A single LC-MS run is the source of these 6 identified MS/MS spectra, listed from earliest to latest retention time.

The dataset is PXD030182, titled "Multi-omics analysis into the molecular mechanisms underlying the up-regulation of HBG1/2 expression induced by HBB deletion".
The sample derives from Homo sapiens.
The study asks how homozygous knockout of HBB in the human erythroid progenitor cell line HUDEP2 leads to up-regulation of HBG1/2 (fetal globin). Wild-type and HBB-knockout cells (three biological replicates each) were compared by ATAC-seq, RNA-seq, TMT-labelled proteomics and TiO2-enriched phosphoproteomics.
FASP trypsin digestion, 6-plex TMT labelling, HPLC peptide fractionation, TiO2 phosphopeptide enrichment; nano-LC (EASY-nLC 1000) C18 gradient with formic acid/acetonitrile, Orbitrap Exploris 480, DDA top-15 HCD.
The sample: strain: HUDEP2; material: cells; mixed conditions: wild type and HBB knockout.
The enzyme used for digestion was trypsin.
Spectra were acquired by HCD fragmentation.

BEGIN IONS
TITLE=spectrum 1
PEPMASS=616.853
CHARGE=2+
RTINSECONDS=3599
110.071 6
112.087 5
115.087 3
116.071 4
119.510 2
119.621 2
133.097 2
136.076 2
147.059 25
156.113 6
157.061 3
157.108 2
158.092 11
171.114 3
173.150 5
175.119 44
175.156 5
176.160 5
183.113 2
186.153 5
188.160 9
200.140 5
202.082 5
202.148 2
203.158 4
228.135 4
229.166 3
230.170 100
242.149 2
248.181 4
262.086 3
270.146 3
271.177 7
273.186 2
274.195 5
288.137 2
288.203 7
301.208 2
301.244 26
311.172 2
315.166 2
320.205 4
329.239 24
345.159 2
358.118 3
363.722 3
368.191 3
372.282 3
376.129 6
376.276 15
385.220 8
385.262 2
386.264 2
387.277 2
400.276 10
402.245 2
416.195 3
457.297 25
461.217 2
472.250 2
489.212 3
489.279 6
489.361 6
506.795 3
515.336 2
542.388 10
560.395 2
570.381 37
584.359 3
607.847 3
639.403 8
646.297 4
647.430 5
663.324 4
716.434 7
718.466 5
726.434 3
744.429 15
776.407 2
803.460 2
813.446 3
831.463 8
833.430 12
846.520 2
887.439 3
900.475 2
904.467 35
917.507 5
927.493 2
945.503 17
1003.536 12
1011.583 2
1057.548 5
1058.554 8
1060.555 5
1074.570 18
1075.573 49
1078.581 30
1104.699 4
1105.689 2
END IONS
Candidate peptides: {"[+229.1629]-VAGLC[+71.0371]SNIR": "highly likely"}
Protein's organism: Homo sapiens
Annotation: imm(R-NH3) = 112.087 | y1-H2O = 157.108 | y1-NH3 = 158.092 | y1 = 175.119 | tag ion = 230.170 | internal AGL = 242.149 | y2-NH3 = 271.177 | y2 = 288.203 | a1 = 301.244 | internal SNI = 315.166 | b1 = 329.239 | internal GLC[+71.0371] = 345.159 | internal C[+71.0371]SN-H2O = 358.118 | a2 = 372.282 | internal C[+71.0371]SN = 376.129 | y3-NH3 = 385.220 | b2 = 400.276 | y3 = 402.245 | internal AGLC[+71.0371] = 416.195 | b3 = 457.297 | y4-NH3 = 472.250 | internal LC[+71.0371]SN = 489.212 | y4 = 489.279 | a4 = 542.388 | b4 = 570.381 | precursor-H2O(2+) = 607.847 | y5-NH3 = 646.297 | y5 = 663.324 | a5 = 716.434 | b5 = 744.429 | y6 = 776.407 | a6 = 803.460 | b6-H2O = 813.446 | b6 = 831.463 | y7 = 833.430 | y8-NH3 = 887.439 | y8 = 904.467 | a7 = 917.507 | b7-H2O = 927.493 | b7 = 945.503

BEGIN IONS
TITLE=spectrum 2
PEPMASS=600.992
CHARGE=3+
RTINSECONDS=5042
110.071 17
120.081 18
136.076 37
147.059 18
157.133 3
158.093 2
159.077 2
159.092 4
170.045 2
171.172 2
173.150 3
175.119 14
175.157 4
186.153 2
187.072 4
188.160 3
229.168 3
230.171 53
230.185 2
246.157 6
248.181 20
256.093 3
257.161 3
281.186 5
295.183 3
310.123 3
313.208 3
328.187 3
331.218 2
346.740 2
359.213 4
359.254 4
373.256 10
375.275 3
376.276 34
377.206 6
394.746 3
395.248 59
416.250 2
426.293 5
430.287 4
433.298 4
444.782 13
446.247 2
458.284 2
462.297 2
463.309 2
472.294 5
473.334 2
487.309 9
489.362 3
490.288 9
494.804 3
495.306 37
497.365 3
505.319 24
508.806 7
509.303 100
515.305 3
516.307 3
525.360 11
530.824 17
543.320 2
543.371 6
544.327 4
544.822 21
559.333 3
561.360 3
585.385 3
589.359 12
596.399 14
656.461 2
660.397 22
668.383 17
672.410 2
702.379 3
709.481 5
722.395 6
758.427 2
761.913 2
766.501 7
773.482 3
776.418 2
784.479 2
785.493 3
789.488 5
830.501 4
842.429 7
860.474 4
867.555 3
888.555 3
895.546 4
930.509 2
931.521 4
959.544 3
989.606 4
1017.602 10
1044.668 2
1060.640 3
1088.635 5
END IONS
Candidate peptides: {"[+229.1629]-M[+15.9949]LVALGEC[+71.0371]YEK[+229.1629]": "highly likely"}
Protein's organism: Homo sapiens
Annotation: imm(Y) = 136.076 | tag ion = 230.171 | y1 = 376.276 | b1 = 377.206 | b2-CH4SO = 426.293 | a2 = 462.297 | y2-H2O = 487.309 | b2 = 490.288 | y2 = 505.319 | b3-CH4SO = 525.360 | a3 = 561.360 | b3 = 589.359 | b4-CH4SO = 596.399 | b4 = 660.397 | y3 = 668.383 | b5-CH4SO = 709.481 | b6-CH4SO = 766.501 | b5 = 773.482 | b6 = 830.501 | y4 = 842.429 | b7-CH4SO = 895.546 | b7 = 959.544

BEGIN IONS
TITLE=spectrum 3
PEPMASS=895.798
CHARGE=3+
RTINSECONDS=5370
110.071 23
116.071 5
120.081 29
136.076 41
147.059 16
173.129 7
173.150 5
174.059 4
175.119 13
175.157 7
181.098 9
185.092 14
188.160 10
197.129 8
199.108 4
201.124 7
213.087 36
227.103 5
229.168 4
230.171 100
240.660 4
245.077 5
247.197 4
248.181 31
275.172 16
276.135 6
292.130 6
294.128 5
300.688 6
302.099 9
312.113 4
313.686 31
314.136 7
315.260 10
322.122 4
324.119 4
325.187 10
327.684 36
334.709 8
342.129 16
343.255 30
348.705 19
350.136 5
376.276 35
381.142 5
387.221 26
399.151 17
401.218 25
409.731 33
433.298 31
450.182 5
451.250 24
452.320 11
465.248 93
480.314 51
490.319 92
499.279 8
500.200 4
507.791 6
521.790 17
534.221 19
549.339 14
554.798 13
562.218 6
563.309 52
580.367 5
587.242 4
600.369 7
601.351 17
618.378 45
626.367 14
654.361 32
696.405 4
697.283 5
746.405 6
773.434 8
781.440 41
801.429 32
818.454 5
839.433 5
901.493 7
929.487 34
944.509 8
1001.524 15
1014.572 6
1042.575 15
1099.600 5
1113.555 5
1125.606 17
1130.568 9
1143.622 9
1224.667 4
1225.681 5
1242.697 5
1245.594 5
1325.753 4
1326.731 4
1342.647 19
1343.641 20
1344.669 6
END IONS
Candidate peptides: {"[+229.1629]-LHC[+71.0371]FQLTVTPDEGYYQGGK[+229.1629]": "highly likely"}
Protein's organism: Homo sapiens
Annotation: imm(H) = 110.071 | imm(F) = 120.081 | imm(Y) = 136.076 | internal TV-CO = 173.129 | internal TP-H2O = 181.098 | internal PD-CO = 185.092 | internal TP = 199.108 | internal TV = 201.124 | internal PD = 213.087 | tag ion = 230.171 | b2(2+) = 240.660 | internal DE = 245.077 | internal FQ = 276.135 | internal YQ = 292.130 | internal C[+71.0371]F-CO = 294.128 | internal DEG = 302.099 | internal HC[+71.0371] = 312.113 | internal TPD = 314.136 | a1 = 315.260 | internal C[+71.0371]F = 322.122 | internal PDE-H2O = 324.119 | b3(2+) = 327.684 | internal PDE = 342.129 | b1 = 343.255 | internal EGY = 350.136 | y1 = 376.276 | internal PDEG = 399.151 | b4(2+) = 401.218 | y2 = 433.298 | internal C[+71.0371]FQ = 450.182 | a2 = 452.320 | b5(2+) = 465.248 | b2 = 480.314 | y3 = 490.319 | b6(2+) = 521.790 | internal PDEGY = 562.218 | b7-H2O(2+) = 563.309 | internal HC[+71.0371]FQ = 587.242 | y4-H2O = 600.369 | y4-NH3 = 601.351 | y4 = 618.378 | a3 = 626.367 | b3 = 654.361 | a4 = 773.434 | y5 = 781.440 | b4 = 801.429 | a5 = 901.493 | b5 = 929.487 | y6 = 944.509 | y7 = 1001.524 | a6 = 1014.572 | b6 = 1042.575 | b7-H2O = 1125.606 | y8 = 1130.568 | b7 = 1143.622 | b8-H2O = 1224.667 | b8-H2O iso1 = 1225.681 | b8 = 1242.697 | y9 = 1245.594 | y10 = 1342.647 | y10 iso1 = 1343.641

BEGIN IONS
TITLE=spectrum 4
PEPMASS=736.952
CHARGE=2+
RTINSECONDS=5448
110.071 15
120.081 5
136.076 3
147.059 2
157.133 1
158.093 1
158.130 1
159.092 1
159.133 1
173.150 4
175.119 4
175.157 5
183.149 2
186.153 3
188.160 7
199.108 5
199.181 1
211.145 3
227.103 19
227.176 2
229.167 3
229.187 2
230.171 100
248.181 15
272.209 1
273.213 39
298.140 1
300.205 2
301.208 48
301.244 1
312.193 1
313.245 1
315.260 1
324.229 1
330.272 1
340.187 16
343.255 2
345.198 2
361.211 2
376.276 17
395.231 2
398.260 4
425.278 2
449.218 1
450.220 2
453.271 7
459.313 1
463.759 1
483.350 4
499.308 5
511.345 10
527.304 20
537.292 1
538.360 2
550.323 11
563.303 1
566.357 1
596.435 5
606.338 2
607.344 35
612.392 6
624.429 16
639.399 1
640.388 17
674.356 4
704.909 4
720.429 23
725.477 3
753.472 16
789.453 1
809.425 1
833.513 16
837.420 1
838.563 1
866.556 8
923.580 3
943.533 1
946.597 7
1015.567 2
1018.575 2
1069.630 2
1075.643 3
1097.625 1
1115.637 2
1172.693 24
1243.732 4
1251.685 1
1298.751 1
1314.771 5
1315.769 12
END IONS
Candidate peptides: {"[+229.1629]-APEILLGC[+71.0371]K[+229.1629]": "highly likely"}
Protein's organism: Homo sapiens
Annotation: internal PE-CO = 199.108 | internal IL-CO = 199.181 | internal PE = 227.103 | internal IL = 227.176 | tag ion = 230.171 | a1 = 273.213 | b1 = 301.208 | internal PEI = 340.187 | y1 = 376.276 | b2 = 398.260 | internal PEIL = 453.271 | a3 = 499.308 | b3 = 527.304 | y2 = 550.323 | internal PEILL = 566.357 | y3 = 607.344 | a4 = 612.392 | b4 = 640.388 | y4 = 720.429 | a5 = 725.477 | b5 = 753.472 | y5 = 833.513 | a6 = 838.563 | b6 = 866.556 | b7 = 923.580 | y6 = 946.597 | a8 = 1069.630 | y7 = 1075.643 | b8 = 1097.625 | y8 = 1172.693

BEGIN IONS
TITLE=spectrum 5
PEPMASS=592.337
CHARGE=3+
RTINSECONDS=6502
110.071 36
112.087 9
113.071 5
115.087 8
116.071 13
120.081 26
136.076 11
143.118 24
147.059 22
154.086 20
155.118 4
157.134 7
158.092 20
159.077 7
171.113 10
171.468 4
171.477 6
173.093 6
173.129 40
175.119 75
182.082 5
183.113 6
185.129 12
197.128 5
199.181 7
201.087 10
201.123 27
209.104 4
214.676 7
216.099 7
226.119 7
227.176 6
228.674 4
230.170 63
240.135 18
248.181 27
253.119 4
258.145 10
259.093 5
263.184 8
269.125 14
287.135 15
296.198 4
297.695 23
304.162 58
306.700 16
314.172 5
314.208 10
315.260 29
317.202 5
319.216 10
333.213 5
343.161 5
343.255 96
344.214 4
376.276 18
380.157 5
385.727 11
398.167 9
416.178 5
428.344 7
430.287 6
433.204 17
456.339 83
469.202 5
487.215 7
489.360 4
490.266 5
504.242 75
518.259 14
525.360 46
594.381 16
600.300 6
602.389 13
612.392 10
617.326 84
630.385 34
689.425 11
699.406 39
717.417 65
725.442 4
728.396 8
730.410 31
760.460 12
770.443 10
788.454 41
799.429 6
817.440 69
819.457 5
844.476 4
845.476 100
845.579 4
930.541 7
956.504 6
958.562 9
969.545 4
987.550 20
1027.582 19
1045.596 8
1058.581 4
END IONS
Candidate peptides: {"[+229.1629]-IIC[+71.0371]SAGLSLLAEER": "highly likely"}
Protein's organism: Homo sapiens
Annotation: imm(R-NH3) = 112.087 | internal GL-CO = 143.118 | internal LA-CO = 157.134 | y1-NH3 = 158.092 | internal SA = 159.077 | internal GL = 171.113 | internal AE-CO = 173.093 | internal LS-CO = 173.129 | y1 = 175.119 | internal LS-H2O = 183.113 | internal LA = 185.129 | internal LL-CO = 199.181 | internal AE = 201.087 | internal LS = 201.123 | internal SAG = 216.099 | internal LL = 227.176 | tag ion = 230.170 | internal GLS-H2O = 240.135 | internal GLS = 258.145 | internal EE = 259.093 | y2-NH3 = 287.135 | internal LSL-H2O = 296.198 | y2 = 304.162 | internal LAE = 314.172 | internal LSL = 314.208 | a1 = 315.260 | b1 = 343.255 | y3-NH3 = 416.178 | a2 = 428.344 | y3 = 433.204 | b2 = 456.339 | y4-NH3 = 487.215 | y4 = 504.242 | y5-NH3 = 600.300 | a3 = 602.389 | y5 = 617.326 | b3 = 630.385 | a4 = 689.425 | b4-H2O = 699.406 | b4 = 717.417 | y6 = 730.410 | a5 = 760.460 | b5-H2O = 770.443 | b5 = 788.454 | y7-H2O = 799.429 | y7 = 817.440 | b6 = 845.476 | b7 = 958.562 | y9-H2O = 969.545 | y9 = 987.550 | b8-H2O = 1027.582 | b8 = 1045.596 | y10 = 1058.581

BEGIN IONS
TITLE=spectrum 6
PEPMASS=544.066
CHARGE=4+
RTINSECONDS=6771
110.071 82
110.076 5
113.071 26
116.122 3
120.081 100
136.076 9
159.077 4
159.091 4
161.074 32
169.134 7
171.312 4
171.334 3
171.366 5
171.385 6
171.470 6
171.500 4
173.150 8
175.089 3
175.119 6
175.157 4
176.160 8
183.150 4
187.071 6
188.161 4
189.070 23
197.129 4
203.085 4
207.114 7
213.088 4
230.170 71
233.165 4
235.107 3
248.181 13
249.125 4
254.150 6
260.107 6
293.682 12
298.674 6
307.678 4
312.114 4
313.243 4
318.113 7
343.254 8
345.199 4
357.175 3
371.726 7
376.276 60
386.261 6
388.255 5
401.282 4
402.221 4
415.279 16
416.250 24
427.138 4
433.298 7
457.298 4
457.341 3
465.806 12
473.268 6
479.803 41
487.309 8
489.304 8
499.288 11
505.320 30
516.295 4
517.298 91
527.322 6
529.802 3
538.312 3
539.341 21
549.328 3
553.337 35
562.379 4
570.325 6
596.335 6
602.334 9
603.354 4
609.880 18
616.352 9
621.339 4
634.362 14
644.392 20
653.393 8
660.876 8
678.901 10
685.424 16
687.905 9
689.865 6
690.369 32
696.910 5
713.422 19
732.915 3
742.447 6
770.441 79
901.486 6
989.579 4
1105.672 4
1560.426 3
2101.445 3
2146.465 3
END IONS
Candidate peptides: {"[TMT6plex]-K[TMT6plex]IEEFLSSFEEK[TMT6plex]": "almost certain"}
Mods: a TMT 6/10/11-plex tag on the N-terminus, a TMT 6/10/11-plex tag on K1 and a TMT 6/10/11-plex tag on K12 | Cleavages seen: 9 of 11 | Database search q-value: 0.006 | Protein's organism: Homo sapiens
Annotation: imm(F) = 120.081 | tag ion = 230.170 | y1 = 376.276 | b3(2+) = 415.279 | b4(2+) = 479.803 | y2-H2O = 487.309 | y2 = 505.320 | b5(2+) = 553.337 | b6(2+) = 609.880 | y3-H2O = 616.352 | y3 = 634.362 | b7-H2O(2+) = 644.392 | b7(2+) = 653.393 | b8-H2O(2+) = 687.905 | b8(2+) = 696.910 | b9(2+) = 770.441 | b5 = 1105.672